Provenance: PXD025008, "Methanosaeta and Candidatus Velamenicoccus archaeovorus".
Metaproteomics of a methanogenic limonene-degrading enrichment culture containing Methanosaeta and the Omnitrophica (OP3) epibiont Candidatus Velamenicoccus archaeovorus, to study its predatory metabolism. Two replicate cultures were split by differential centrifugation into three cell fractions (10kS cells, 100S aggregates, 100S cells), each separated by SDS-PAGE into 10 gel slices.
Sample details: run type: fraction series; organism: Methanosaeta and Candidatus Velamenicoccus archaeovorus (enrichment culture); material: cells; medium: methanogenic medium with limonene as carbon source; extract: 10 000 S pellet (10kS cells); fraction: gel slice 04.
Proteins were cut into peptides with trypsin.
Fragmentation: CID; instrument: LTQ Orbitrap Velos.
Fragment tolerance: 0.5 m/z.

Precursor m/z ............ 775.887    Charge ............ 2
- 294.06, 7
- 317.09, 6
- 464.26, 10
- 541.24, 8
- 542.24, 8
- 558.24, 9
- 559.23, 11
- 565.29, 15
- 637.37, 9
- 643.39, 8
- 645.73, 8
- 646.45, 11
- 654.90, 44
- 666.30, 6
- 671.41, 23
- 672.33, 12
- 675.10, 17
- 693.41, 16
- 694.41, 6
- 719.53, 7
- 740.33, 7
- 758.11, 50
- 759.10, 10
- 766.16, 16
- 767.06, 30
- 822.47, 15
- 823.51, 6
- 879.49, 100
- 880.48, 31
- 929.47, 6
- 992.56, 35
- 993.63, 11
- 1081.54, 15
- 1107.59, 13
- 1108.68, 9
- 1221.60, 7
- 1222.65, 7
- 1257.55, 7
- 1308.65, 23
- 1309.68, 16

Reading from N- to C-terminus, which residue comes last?
Residue: lysine (K).

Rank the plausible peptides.
LESNDLGEQTGLFK (confidence 99%)

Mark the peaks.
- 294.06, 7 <y2>
- 317.09, 6 <?>
- 464.26, 10 <y4>
- 541.24, 8 <b5-H2O>
- 542.24, 8 <b5-NH3>
- 558.24, 9 <?>
- 559.23, 11 <b5>
- 565.29, 15 <y5>
- 637.37, 9 <?>
- 643.39, 8 <?>
- 645.73, 8 <y12-H2O²⁺>
- 646.45, 11 <?>
- 654.90, 44 <y12²⁺>
- 666.30, 6 <?>
- 671.41, 23 <?>
- 672.33, 12 <b6>
- 675.10, 17 <?>
- 693.41, 16 <y6>
- 694.41, 6 <y6 M+1>
- 719.53, 7 <y13²⁺>
- 740.33, 7 <?>
- 758.11, 50 <?>
- 759.10, 10 <?>
- 766.16, 16 <?>
- 767.06, 30 <parent-H2O²⁺>
- 822.47, 15 <y7>
- 823.51, 6 <y7 M+1>
- 879.49, 100 <y8>
- 880.48, 31 <y8 M+1>
- 929.47, 6 <?>
- 992.56, 35 <y9>
- 993.63, 11 <y9 M+1>
- 1081.54, 15 <?>
- 1107.59, 13 <y10>
- 1108.68, 9 <y10 M+1>
- 1221.60, 7 <y11>
- 1222.65, 7 <y11 M+1>
- 1257.55, 7 <b12>
- 1308.65, 23 <y12>
- 1309.68, 16 <y12 M+1>